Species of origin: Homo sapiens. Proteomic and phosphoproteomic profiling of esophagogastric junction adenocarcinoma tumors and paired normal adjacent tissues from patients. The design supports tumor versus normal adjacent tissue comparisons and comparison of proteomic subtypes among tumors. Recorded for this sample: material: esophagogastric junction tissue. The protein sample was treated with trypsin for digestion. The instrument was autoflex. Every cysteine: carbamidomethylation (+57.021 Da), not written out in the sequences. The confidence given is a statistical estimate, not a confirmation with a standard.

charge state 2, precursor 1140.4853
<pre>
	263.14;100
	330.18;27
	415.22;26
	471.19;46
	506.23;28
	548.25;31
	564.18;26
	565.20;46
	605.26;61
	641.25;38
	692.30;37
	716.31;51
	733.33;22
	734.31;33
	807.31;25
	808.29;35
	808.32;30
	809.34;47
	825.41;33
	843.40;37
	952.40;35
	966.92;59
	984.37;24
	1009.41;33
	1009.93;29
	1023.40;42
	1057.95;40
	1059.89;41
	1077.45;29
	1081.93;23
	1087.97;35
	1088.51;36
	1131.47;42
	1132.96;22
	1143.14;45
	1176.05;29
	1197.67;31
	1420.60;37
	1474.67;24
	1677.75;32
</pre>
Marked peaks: y2+ (263.14) | y6+ (548.25) | y7+ (605.26) | y8+ (733.33) | y11+ (1077.45) | b4+ (506.23) | b6+ (692.30) | b7+ (807.31) | b19++ (952.40) | b20++ (1009.41) | b21++ (1057.95) | y8-NH3+ (716.31) | p-H2O++ (1131.47)
Ranking:
1. KFDDGEDPLDAESQQGGGGNPF [probable, 90%]
PTMs: none; Elemental formula: C96H138N26O39; Theoretical neutral mass: 2278.9614 Da; Precursor mass error: -2.4 ppm; Bond coverage: 10 of 21; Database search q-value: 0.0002; From protein: DnaJ homolog subfamily C member 3 (DNAJC3, Q13217); Protein positions: 457-478; Organism: Homo sapiens; Precursor neutral mass: 2278.956 Da; Peptide ends: one end was not made by the enzyme; Order not shown by the fragments: K1-D4, G5-E6, P8-A11, E12-Q14